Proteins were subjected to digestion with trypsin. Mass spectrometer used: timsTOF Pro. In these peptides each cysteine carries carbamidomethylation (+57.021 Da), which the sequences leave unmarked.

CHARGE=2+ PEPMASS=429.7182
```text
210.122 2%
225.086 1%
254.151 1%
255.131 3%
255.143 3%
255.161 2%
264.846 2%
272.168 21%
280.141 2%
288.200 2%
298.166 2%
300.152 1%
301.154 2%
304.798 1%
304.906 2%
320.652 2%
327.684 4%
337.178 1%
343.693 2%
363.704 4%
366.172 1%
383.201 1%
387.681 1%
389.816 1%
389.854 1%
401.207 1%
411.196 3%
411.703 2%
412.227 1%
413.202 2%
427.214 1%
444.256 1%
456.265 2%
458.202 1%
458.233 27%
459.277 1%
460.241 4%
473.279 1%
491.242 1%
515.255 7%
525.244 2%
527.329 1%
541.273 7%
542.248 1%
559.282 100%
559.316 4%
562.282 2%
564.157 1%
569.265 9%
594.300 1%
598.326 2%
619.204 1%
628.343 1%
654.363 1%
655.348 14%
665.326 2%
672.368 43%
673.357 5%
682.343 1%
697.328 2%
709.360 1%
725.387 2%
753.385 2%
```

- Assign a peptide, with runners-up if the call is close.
  DALTGEPR
Estimated probability: 0.99
Not ruled out: none in contention

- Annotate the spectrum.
  - 559.282: y5
- 672.368: y6
- 458.233: b5
- 272.168: y2
- 655.348: y6-NH3
- 569.265: b6-H2O
- 541.273: y5-H2O
- 327.684: y6-H2O²⁺
- 255.143: y2-NH3
- 725.387: y7-H2O
- 280.141: y5²⁺
- 383.201: y3-H2O
- 654.363: y6-H2O
- 300.152: b3
- 542.248: y5-NH3
- 401.207: b4